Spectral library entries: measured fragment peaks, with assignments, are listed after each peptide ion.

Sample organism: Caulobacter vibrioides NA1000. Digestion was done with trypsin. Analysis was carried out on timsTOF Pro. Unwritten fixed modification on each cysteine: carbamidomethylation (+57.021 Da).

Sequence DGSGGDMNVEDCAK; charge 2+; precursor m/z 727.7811
260.082|9,
299.099|7 <b4-H2O>,
317.105|5 <b4>,
318.108|11,
356.118|8 <b5-H2O>,
361.111|5,
374.129|15 <b5>,
378.177|9 <y3>,
380.169|5,
392.143|7,
429.134|8,
441.155|5,
453.134|7,
454.138|11,
471.146|24 <b6-H2O>,
489.157|35 <b6>,
493.203|48 <y4>,
494.149|5,
527.146|7,
544.186|5,
544.199|5,
553.214|5,
559.207|6,
569.726|5 <y10²⁺>,
598.256|5,
603.185|5,
604.241|9 <y5-H2O>,
620.201|25 <b7>,
622.247|100 <y5>,
624.235|6,
628.264|5,
632.745|7 <y12-H2O²⁺>,
641.750|21 <y12²⁺>,
641.771|5,
645.737|6,
654.756|9,
670.268|9 <y13²⁺>,
686.247|5,
699.196|7,
707.286|5,
717.214|11 <b8-NH3>,
721.318|78 <y6>,
722.348|8,
734.239|26 <b8>,
780.270|5,
798.270|25,
800.315|5,
815.292|11 <b9-H2O>,
816.330|6,
826.289|6,
833.307|15 <b9>,
835.321|6,
835.356|69 <y7>,
910.320|5,
934.336|5,
966.399|31 <y8>,
968.409|9,
1081.423|35 <y9>,
1138.460|22 <y10>,
1195.437|6,
1195.459|24 <y11>,
1282.493|40 <y12>,
1418.525|33,
1437.538|58
How sure: secure

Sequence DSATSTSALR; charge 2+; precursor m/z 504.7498
245.083|3,
253.166|3,
270.195|4,
297.076|4,
311.134|5,
319.156|5,
329.139|4,
332.125|4,
339.128|3,
357.137|11 <b4-H2O>,
374.134|3,
375.151|13 <b4>,
385.708|5,
390.671|3,
394.712|7 <y8-H2O²⁺>,
395.135|4,
397.060|6,
400.147|8,
400.180|3,
411.222|3,
420.152|4,
420.220|4,
426.156|5,
429.706|4,
430.195|5,
434.254|3,
438.730|3 <y9-NH3²⁺>,
438.757|3,
443.733|6,
445.175|3,
446.270|32 <y4>,
456.167|5,
460.234|4,
470.217|5,
475.727|3,
477.207|3,
480.703|5,
483.192|4,
486.732|4,
487.200|6,
495.745|7 <p-H2O²⁺>,
496.747|10,
510.247|3,
541.344|4,
547.316|34 <y5>,
560.311|3,
606.200|3,
634.350|95 <y6>,
634.376|6,
635.323|4,
636.346|4,
637.119|3,
661.322|3,
693.325|5,
735.393|100 <y7>,
745.365|4,
746.383|5,
788.420|3 <y8-H2O>,
789.404|4 <y8-NH3>,
802.372|4,
806.438|29 <y8>,
863.369|3,
991.405|9,
1009.421|11
How sure: secure

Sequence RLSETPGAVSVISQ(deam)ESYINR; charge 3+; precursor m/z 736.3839
308.986|14,
346.130|16,
395.424|24,
402.248|26 <y3>,
437.832|19,
440.839|21,
449.357|16,
455.349|11,
476.377|13,
476.771|15,
477.881|15,
490.221|12 <y8-H2O²⁺>,
490.375|15,
496.358|11,
514.908|15,
526.874|12,
538.833|12,
539.333|12,
540.297|35 <b11-H2O²⁺>,
540.795|42 <b11-NH3²⁺>,
549.382|12,
551.306|15,
560.944|11,
565.311|51 <y4>,
567.324|21,
567.417|15,
567.900|18,
577.225|14,
583.343|14,
587.320|12 <b5>,
593.348|13,
596.303|15 <y10-H2O²⁺>,
600.828|12,
604.961|13,
605.306|44 <y10²⁺>,
611.224|15,
613.273|14,
620.691|15,
623.915|12,
627.293|12,
627.694|13,
648.831|16 <y11²⁺>,
650.357|13,
651.262|19,
653.347|20,
679.386|17,
690.879|14,
705.876|16,
743.388|13,
781.377|53 <y6>,
812.420|21 <b8>,
812.441|13,
822.419|12,
822.937|13,
910.419|33 <y7>,
912.422|14,
912.498|13,
946.991|12,
980.516|100 <b10-H2O>,
997.460|78 <y8>,
998.518|28 <b10>,
1097.592|32 <b11>,
1110.533|88 <y9>,
1210.680|37 <b12>
How sure: secure

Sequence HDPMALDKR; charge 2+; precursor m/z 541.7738
253.092|40 <b2>,
254.088|24,
303.199|20,
303.210|64 <y2>,
355.205|13,
366.733|8,
379.228|13,
382.764|10,
408.804|9,
414.716|9,
418.238|18 <y3>,
461.679|9,
463.178|8 <b4-H2O>,
465.713|4,
528.239|11,
533.765|29,
534.243|8,
576.314|9,
579.260|7,
587.349|11,
603.372|8,
649.327|7,
656.359|9,
668.332|10,
686.287|3,
733.397|12 <y6>,
780.339|19 <b7>,
781.339|19 <b7 iso1>,
830.456|100 <y7>,
831.340|4,
856.043|5,
856.423|10,
869.458|27,
945.477|3 <y8>,
947.479|8,
1045.560|5,
1046.569|7,
1048.588|16
How sure: secure